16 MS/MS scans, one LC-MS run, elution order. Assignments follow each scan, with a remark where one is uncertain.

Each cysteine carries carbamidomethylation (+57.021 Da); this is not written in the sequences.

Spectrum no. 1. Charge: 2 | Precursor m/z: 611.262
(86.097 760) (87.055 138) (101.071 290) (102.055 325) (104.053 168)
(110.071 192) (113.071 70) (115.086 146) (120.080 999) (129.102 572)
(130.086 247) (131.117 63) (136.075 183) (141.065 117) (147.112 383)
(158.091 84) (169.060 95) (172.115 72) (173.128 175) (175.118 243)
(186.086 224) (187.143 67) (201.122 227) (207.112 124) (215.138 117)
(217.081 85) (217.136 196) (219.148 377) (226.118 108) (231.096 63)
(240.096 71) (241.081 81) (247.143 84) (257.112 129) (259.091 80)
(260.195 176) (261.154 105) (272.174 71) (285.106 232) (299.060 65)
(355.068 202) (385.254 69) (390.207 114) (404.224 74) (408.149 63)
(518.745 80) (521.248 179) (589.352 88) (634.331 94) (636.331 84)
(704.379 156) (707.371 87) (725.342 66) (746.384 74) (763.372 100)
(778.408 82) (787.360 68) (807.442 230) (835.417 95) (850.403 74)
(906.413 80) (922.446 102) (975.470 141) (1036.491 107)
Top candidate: FSDM[Oxidation]EFSNTK
Reliability: toss-up, 60%
Annotation: imm. N (87.055), imm. E (102.055), imm. M (104.053), imm. F (120.080), y_1-H2O (129.102), y_1-NH3 (130.086), y_1 (147.112), a_2 (207.112), y_6 (725.342)

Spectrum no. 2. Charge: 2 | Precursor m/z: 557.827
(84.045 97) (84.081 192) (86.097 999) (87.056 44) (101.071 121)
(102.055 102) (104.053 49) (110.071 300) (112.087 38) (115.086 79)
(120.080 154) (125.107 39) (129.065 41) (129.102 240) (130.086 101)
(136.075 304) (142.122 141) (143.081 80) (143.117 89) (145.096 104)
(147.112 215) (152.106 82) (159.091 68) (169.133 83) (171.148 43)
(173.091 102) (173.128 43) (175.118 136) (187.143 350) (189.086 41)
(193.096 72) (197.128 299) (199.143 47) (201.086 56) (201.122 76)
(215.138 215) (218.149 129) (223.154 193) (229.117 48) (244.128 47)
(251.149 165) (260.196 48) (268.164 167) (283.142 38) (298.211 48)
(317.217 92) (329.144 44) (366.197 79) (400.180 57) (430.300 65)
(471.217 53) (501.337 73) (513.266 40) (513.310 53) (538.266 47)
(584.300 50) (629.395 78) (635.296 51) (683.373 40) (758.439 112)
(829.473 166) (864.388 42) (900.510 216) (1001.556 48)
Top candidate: LTAAEQALVAK
Reliability: near certain, 99%
Annotation: imm. E-H2O (84.045), imm. K-NH3 (84.081), imm. L/I (86.097), imm. Q (101.071), imm. E (102.055), int(AA-CO) (115.086), y_1-H2O (129.102), y_1-NH3 (130.086), int(AA) (143.081), int(TA-CO) (145.096), y_1 (147.112), int(TA) (173.091), a_2 (187.143), b_2-H2O (197.128), int(AE) (201.086), y_2-NH3 (201.122), b_2 (215.138), y_2 (218.149), int(TAA) (244.128), b_3-H2O (268.164), y_3 (317.217), int(AEQ) (329.144), int(AAEQ) (400.180), y_4 (430.300), y_5 (501.337), y_6 (629.395), y_7 (758.439), y_8 (829.473), y_9 (900.510), y_10 (1001.556)

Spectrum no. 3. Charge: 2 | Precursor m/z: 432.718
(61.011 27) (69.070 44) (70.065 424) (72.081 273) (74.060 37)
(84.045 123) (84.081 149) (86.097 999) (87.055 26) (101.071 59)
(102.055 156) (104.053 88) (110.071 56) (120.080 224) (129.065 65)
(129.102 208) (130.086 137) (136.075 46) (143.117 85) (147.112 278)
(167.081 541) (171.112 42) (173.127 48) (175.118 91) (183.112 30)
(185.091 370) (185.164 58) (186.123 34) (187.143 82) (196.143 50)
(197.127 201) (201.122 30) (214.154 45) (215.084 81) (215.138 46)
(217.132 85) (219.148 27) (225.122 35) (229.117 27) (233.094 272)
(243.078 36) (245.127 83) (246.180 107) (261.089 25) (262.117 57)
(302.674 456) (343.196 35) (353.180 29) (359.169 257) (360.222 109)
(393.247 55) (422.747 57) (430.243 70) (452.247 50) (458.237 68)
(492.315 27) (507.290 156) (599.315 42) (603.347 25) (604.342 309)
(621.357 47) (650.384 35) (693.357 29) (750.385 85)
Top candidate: EMPFNVK
Reliability: near certain, 99%
Annotation: imm. P (70.065), imm. V (72.081), imm. E-H2O (84.045), imm. K-NH3 (84.081), imm. N (87.055), a_1 (102.055), imm. M (104.053), imm. F (120.080), y_1-H2O (129.102), y_1-NH3 (130.086), y_1 (147.112), a_2 (233.094), b_2-H2O (243.078), y_2 (246.180), b_2 (261.089), y_5 2+ (302.674), y_3-NH3 (343.196), int(PFN) (359.169), y_3 (360.222), int(PFNV) (458.237), y_4 (507.290), y_5 (604.342)

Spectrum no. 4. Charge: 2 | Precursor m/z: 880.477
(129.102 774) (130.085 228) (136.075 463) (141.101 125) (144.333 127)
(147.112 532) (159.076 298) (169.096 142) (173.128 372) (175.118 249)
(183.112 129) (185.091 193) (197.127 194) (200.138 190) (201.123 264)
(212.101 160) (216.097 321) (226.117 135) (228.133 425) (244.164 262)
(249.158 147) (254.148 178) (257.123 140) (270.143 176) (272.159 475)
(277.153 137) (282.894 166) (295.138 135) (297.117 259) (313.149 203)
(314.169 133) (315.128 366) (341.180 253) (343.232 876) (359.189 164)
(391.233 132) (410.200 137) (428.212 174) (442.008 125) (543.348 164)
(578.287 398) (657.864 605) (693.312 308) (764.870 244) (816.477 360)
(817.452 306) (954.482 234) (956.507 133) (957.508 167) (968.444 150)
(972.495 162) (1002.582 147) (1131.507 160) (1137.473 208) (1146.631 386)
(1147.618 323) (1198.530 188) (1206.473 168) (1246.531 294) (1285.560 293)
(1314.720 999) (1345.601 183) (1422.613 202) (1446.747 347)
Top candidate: SALSSPAGSSVSSVTVPVK
Reliability: near certain, 99%
Annotation: y_1-H2O (129.102), y_1-NH3 (130.085), y_1 (147.112), b_2 (159.076), int(AGS) (216.097), int(PAG) (226.117), a_3 (244.164), b_3-H2O (254.148), b_3 (272.159), int(SPAG) (313.149), b_4-H2O (341.180), y_3 (343.232), b_4 (359.189), b_5-H2O (428.212), y_5 (543.348), y_14 2+ (657.864), y_8 (816.477), y_10 (1002.582), y_12 (1146.631), y_14 (1314.720)
Probably co-isolated: GGIAAYNMGDGNVHSYENVDGSTTGR (3+, m/z 881.39): y_1 (175.118), b_3 (228.133), y_6 (578.287), y_7 (693.312), y_11 (1198.530), y_12 (1285.560), y_13 (1422.613)

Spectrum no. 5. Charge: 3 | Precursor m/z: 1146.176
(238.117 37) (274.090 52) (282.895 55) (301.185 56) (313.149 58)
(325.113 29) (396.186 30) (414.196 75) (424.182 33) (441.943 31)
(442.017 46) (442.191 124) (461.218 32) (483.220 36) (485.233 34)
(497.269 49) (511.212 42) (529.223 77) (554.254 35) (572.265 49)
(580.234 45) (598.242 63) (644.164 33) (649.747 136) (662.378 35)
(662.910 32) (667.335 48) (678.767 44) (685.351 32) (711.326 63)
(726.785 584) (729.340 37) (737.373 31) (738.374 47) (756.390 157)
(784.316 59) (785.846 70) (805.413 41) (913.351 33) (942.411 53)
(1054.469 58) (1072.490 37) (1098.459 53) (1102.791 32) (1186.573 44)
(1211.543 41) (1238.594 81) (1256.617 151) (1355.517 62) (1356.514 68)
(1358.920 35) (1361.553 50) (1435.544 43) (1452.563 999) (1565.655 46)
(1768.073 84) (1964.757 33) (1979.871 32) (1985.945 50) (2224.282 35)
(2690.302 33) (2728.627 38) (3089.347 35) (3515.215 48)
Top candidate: LAPSGATSAPSGTSAPSAGESSIPGPCQECYCGPK
Reliability: very likely, 90%
Annotation: y_3 (301.185), int(APSG) (313.149), int(PSGAT) (414.196), int(PSAGE) (442.191), y_4 (461.218), b_6 (497.269), int(PSAGES) (529.223), y_10 2+ (649.747), b_8-H2O (667.335), b_8 (685.351), y_12 2+ (726.785), b_9-H2O (738.374), b_9 (756.390), y_6 (784.316), y_7 (913.351), b_15-H2O (1238.594), b_15 (1256.617), y_11 (1355.517), y_11 M+1 (1356.514), y_12-NH3 (1435.544), y_12 (1452.563), y_13 (1565.655)

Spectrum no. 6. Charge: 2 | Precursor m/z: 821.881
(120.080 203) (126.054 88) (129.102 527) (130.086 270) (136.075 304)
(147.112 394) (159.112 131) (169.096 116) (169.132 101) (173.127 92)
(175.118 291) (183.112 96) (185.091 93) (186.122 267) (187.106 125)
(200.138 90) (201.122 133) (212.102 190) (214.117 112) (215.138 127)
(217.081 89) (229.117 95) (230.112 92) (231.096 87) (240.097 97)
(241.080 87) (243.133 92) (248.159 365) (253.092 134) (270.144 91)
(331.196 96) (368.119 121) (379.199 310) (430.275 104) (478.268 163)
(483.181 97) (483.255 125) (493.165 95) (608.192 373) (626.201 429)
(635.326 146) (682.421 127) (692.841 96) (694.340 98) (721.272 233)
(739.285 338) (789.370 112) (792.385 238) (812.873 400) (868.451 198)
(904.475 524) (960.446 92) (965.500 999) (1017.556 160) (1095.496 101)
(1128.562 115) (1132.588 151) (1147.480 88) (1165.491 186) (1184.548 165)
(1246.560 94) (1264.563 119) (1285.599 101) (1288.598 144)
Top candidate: EEDHDLPLSEVMTK
Reliability: near certain, 99%
Annotation: y_1-H2O (129.102), y_1-NH3 (130.086), y_1 (147.112), int(LS-CO) (173.127), int(LS-H2O) (183.112), int(LS) (201.122), int(SE) (217.081), int(DL) (229.117), a_2 (231.096), b_2-H2O (241.080), y_2 (248.159), int(DH) (253.092), int(DHD) (368.119), y_3 (379.199), y_4 (478.268), b_4-H2O (493.165), b_5-H2O (608.192), b_5 (626.201), y_11 2+ (635.326), y_12 2+ (692.841), y_6 (694.340), b_6-H2O (721.272), b_6 (739.285), precursor-H2O 2+ (812.873), y_8 (904.475), y_9 (1017.556), y_10 (1132.588), b_10-H2O (1147.480), b_10 (1165.491), b_11-H2O (1246.560), b_11 (1264.563)

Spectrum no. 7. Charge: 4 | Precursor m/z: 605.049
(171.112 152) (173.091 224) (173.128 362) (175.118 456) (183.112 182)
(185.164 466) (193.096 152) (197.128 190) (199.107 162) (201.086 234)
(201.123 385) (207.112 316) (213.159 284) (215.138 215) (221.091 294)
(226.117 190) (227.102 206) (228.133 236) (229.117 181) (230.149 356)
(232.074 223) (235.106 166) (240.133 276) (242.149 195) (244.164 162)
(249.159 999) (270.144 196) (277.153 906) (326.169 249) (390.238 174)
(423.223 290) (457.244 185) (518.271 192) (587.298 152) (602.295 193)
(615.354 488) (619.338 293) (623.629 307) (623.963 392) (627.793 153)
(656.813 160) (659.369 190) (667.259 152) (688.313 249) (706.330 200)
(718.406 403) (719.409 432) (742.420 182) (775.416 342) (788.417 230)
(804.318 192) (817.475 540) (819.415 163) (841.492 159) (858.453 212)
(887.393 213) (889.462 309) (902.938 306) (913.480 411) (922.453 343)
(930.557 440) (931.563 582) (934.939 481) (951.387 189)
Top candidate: YGVTKPPLDAPEVVFHCQM[Oxidation]GR
Reliability: very likely, 90%
Annotation: y_1 (175.118), a_2 (193.096), b_2 (221.091), y_16 3+ (623.629), y_16 3+ M+1 (623.963), y_5 (667.259), y_11 2+ (688.313), y_6 (804.318), y_7-CH4SO (887.393), y_16-CH4SO 2+ (902.938), y_16 2+ (934.939), y_7 (951.387)

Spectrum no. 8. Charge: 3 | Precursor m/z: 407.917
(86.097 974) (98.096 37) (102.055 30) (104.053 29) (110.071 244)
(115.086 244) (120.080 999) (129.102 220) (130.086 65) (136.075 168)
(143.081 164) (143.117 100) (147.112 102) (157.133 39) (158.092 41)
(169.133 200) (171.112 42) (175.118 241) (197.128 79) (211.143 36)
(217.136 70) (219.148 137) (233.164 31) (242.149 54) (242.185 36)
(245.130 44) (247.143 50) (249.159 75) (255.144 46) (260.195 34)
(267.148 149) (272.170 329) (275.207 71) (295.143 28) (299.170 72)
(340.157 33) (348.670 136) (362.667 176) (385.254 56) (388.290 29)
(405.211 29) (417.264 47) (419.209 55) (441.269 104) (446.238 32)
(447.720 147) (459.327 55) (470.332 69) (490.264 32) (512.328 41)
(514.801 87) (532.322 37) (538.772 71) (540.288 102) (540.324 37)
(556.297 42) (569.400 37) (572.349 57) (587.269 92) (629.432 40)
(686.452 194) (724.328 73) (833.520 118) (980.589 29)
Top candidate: AAVFFGGLAIKK
Reliability: near certain, 99%
Annotation: imm. L/I (86.097), a_2 (115.086), imm. F (120.080), y_1-H2O (129.102), y_1-NH3 (130.086), b_2 (143.081), int(AV-CO) (143.117), y_1 (147.112), int(AV) (171.112), int(VF-CO) (219.148), b_3 (242.149), int(IK) (242.185), int(VF) (247.143), int(FF-CO) (267.148), y_2 (275.207), int(FF) (295.143), int(GGLA) (299.170), y_3 (388.290), y_8 2+ (417.264), y_4 (459.327), y_6 (629.432), y_7 (686.452), y_8 (833.520), y_9 (980.589)

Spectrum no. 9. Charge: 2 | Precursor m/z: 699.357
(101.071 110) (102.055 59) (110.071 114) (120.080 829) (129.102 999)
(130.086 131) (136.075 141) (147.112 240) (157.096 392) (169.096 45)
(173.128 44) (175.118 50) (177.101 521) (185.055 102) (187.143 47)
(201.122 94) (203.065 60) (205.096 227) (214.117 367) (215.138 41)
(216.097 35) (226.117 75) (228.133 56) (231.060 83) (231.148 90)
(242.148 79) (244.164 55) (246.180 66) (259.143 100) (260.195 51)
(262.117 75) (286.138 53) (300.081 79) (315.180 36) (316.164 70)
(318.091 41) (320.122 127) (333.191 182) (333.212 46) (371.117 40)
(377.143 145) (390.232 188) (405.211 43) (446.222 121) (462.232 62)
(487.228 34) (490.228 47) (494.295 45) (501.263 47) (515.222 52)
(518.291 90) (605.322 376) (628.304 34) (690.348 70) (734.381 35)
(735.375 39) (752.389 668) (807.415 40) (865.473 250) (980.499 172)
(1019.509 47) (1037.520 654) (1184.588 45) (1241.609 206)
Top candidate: GVGFGDIFSQGSVK
Reliability: near certain, 99%
Annotation: imm. Q (101.071), imm. F (120.080), a_2 (129.102), y_1-NH3 (130.086), y_1 (147.112), b_2 (157.096), int(GF-CO) (177.101), int(GF) (205.096), b_3 (214.117), int(SQ) (216.097), y_2 (246.180), int(GFG) (262.117), int(GDI) (286.138), int(FGD) (320.122), y_3 (333.212), int(GFGD) (377.143), y_4 (390.232), y_5-NH3 (501.263), b_6-H2O (515.222), y_5 (518.291), y_6 (605.322), b_7-H2O (628.304), precursor-H2O 2+ (690.348), y_7-H2O (734.381), y_7 (752.389), y_8 (865.473), y_9 (980.499), y_10-H2O (1019.509), y_10 (1037.520), y_11 (1184.588), y_12 (1241.609)

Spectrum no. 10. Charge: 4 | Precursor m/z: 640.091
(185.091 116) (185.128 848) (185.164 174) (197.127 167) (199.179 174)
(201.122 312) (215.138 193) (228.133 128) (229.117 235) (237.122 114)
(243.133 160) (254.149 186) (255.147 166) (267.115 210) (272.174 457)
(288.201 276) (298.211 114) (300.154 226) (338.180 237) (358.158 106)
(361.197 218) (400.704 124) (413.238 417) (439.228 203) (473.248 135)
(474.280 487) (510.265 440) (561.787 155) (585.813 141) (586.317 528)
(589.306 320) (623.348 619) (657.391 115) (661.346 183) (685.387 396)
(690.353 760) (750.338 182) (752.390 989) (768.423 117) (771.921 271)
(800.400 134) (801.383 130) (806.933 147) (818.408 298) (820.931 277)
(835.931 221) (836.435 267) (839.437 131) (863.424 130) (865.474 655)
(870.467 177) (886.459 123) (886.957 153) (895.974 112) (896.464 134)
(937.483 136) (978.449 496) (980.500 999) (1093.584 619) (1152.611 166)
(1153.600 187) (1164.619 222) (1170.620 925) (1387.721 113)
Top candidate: KLEGTGVTTYSLHPGVVQTDLWR
Reliability: near certain, 99%
Annotation: int(PGV) (254.149), int(LEG) (300.154), int(SLH) (338.180), y_2 (361.197), y_6-H2O 2+ (400.704), y_3 (474.280), y_10 2+ (585.813), b_6 (586.317), y_4 (589.306), a_7 (657.391), b_7 (685.387), y_5 (690.353), b_8-H2O (768.423), y_6-H2O (800.400), y_6-NH3 (801.383), y_6 (818.408), b_16 2+ (820.931), y_14 2+ (835.931), y_14 2+ M+1 (836.435), b_17 2+ (870.467), y_15 2+ (886.459), y_15 2+ M+1 (886.957), y_10-H2O (1152.611), y_10-NH3 (1153.600), y_10 (1170.620), b_13 (1387.721)

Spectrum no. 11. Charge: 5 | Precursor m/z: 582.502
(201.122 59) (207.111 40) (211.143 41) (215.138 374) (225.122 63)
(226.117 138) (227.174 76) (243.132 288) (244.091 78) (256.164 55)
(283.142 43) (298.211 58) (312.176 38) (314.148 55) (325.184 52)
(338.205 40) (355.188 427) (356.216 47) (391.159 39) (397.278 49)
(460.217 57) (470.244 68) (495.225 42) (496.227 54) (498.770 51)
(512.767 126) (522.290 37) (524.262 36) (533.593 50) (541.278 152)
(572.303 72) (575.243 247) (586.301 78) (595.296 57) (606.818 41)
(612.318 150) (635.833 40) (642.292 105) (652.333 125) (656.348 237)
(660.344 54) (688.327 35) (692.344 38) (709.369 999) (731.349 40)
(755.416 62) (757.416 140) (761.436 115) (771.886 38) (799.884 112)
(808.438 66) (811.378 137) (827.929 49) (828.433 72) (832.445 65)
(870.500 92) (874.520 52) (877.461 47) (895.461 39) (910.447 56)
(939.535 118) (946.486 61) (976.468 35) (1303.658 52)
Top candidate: ELLPSFQDPQVLTHPGGHFVPAASAHR
Reliability: very likely, 90%
Annotation: int(LP) (211.143), a_2 (215.138), b_2-H2O (225.122), int(PQ) (226.117), int(LL) (227.174), b_2 (243.132), int(QD) (244.091), y_2 (312.176), int(PQV) (325.184), b_3-H2O (338.205), y_7 2+ (355.188), b_3 (356.216), int(FQD) (391.159), int(PSFQ) (460.217), y_4 (470.244), int(PGGHF) (496.227), b_5-H2O (522.290), y_5 (541.278), int(PSFQD) (575.243), y_6-NH3 (595.296), y_6 (612.318), y_13 2+ (652.333), y_19 3+ (660.344), y_7-NH3 (692.344), y_7 (709.369), y_8 (808.438), y_16 2+ (827.929), y_16 2+ M+1 (828.433), y_17 2+ (877.461), y_13 (1303.658)

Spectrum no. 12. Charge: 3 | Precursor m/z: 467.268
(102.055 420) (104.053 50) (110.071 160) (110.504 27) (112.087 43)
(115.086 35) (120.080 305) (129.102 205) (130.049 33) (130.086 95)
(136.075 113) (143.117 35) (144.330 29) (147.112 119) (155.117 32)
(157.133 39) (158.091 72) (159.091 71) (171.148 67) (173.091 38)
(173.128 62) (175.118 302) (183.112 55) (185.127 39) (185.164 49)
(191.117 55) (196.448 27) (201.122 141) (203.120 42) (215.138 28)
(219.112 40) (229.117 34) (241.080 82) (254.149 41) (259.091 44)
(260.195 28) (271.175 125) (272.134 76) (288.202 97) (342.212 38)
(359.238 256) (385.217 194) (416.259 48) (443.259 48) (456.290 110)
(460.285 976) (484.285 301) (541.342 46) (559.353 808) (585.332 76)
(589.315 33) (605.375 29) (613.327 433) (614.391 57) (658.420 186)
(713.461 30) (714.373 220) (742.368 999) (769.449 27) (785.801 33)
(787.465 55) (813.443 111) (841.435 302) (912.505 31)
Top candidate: RDLVEEVVTALR
Reliability: near certain, 99%
Annotation: imm. E (102.055), imm. R-NH3 (112.087), int(AL-CO) (157.133), y_1-NH3 (158.091), int(TA) (173.091), int(VT-CO) (173.128), y_1 (175.118), int(VT-H2O) (183.112), int(AL) (185.127), int(VT) (201.122), int(DL) (229.117), int(EE-H2O) (241.080), int(EE) (259.091), y_2-NH3 (271.175), b_2 (272.134), y_2 (288.202), y_3-NH3 (342.212), y_3 (359.238), b_3 (385.217), y_4-NH3 (443.259), a_4 (456.290), y_4 (460.285), b_4 (484.285), y_5-H2O (541.342), y_5 (559.353), a_5 (585.332), b_5 (613.327), y_6 (658.420), a_6 (714.373), b_6 (742.368), y_7-H2O (769.449), y_7 (787.465), a_7 (813.443), b_7 (841.435)

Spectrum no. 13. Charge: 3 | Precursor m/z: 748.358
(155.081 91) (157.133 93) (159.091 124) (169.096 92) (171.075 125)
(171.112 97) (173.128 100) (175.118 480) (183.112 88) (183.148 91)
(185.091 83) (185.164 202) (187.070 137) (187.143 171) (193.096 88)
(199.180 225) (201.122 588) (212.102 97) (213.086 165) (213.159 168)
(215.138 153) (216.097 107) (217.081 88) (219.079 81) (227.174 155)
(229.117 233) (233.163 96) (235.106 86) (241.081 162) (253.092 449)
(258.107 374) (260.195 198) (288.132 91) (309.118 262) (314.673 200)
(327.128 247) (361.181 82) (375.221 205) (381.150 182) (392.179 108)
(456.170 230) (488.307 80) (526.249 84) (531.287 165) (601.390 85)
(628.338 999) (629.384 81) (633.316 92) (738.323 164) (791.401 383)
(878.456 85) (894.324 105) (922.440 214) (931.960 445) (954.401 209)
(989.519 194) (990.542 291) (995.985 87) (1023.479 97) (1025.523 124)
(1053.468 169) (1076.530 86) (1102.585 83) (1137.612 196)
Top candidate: LTSMQNSLAMLVDTPDYSEK
Reliability: likely, 80%
Also possible: DHQPCIIFMDEIDAIGGRR (long shot, 5%)
The evidence is split between these peptides.
Annotation for the leading candidate: a_2 (187.143), b_2 (215.138), y_4 (526.249), y_6 (738.323), y_8 (954.401), y_9 (1053.468)

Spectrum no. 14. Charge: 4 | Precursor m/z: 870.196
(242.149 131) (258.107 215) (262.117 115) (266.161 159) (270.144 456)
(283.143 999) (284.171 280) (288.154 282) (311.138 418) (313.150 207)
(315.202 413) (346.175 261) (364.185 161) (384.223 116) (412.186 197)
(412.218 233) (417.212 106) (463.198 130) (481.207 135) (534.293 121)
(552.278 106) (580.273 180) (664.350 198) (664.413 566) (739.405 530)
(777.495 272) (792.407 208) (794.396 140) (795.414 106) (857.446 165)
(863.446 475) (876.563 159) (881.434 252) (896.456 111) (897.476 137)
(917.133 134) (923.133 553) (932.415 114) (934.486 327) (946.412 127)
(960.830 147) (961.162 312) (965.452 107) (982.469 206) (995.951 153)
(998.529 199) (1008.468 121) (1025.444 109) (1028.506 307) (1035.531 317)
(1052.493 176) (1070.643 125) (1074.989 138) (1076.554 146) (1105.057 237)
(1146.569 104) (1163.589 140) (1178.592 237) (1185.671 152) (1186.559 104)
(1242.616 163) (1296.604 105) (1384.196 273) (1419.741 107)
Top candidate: FYTSVIPTNVFGPHDNFNIEDGHVLPGLIHK
Reliability: very likely, 90%
Annotation: y_2-H2O (266.161), int(TSV-H2O) (270.144), a_2 (283.143), y_2 (284.171), int(TSV) (288.154), b_2 (311.138), int(PTN) (313.150), b_3 (412.186), int(PTNV) (412.218), b_4-H2O (481.207), b_5-H2O (580.273), y_6 (664.413), y_7 (777.495), y_8 (876.563), y_25 3+ (923.133), y_26 3+ (960.830), y_26 3+ M+1 (961.162), y_10 (1070.643), y_19 2+ (1076.554), y_20 2+ (1105.057), y_21 2+ (1178.592), y_11 (1185.671), y_25 2+ (1384.196)

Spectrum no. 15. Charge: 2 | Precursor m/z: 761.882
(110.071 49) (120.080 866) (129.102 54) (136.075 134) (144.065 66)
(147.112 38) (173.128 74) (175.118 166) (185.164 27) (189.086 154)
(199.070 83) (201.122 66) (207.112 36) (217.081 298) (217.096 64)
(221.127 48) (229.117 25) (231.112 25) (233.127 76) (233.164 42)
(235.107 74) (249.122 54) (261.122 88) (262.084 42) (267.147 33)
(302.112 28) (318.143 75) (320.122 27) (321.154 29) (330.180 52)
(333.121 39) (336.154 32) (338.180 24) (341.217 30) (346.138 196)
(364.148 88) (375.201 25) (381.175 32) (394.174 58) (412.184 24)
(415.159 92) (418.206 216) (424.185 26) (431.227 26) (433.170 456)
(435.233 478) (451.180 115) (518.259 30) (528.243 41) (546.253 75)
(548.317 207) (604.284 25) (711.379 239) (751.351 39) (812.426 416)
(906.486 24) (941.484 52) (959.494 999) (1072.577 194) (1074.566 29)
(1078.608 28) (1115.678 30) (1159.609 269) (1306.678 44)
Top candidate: DTFSIFTYIPYR
Reliability: near certain, 99%
Annotation: imm. F (120.080), imm. Y (136.075), int(SI-CO) (173.128), y_1 (175.118), a_2 (189.086), b_2-H2O (199.070), int(SI) (201.122), int(FS-CO) (207.112), b_2 (217.081), int(FS-H2O) (217.096), int(TF-CO) (221.127), int(TF-H2O) (231.112), int(PY-CO) (233.127), int(FS) (235.107), int(TF) (249.122), int(PY) (261.122), y_2-NH3 (321.154), a_3 (336.154), y_2 (338.180), b_3-H2O (346.138), b_3 (364.148), int(FTY-H2O) (394.174), int(FTY) (412.184), y_3-NH3 (418.206), b_4-H2O (433.170), y_3 (435.233), b_4 (451.180), b_5-H2O (546.253), y_4 (548.317), y_5 (711.379), y_6 (812.426), y_7-H2O (941.484), y_7 (959.494), y_8 (1072.577), y_9 (1159.609), y_10 (1306.678)

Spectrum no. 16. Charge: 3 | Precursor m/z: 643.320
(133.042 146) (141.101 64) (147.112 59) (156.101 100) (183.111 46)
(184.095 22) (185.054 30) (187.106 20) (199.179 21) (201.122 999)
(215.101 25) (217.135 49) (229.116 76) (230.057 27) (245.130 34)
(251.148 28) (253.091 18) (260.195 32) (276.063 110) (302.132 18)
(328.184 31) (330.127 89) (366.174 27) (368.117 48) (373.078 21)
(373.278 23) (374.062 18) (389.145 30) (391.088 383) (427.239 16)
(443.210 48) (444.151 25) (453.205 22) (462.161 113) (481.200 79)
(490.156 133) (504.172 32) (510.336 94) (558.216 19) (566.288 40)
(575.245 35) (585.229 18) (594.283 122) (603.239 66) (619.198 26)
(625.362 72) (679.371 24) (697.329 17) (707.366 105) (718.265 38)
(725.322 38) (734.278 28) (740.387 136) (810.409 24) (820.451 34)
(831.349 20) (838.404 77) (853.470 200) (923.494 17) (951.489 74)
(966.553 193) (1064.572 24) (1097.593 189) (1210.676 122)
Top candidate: DICDDVLMLLDDHLIK
Reliability: near certain, 99%
Annotation: imm. C(cam) (133.042), y_1 (147.112), int(DV-CO) (187.106), a_2 (201.122), int(DV) (215.101), int(LM-CO) (217.135), b_2 (229.116), int(LM) (245.130), int(HL) (251.148), int(DH) (253.091), y_2 (260.195), int(CD) (276.063), int(DVL) (328.184), int(DDV) (330.127), int(DHL) (366.174), int(DDH) (368.117), y_3 (373.278), b_3 (389.145), int(CDD) (391.088), y_7 2+ (427.239), int(DDVL) (443.210), int(LDDH) (481.200), int(CDDV) (490.156), b_4 (504.172), y_4 (510.336), b_5 (619.198), y_5 (625.362), b_6 (718.265), y_6 (740.387), b_7 (831.349), y_7 (853.470), y_8 (966.553), y_9 (1097.593), y_10 (1210.676)

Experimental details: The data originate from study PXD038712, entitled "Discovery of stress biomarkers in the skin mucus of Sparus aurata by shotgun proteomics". The biological material was derived from Sparus aurata. Recorded for this sample: material: skin mucus; treatment: hypoxia. Protein cleavage by trypsin. Recorded on Q Exactive.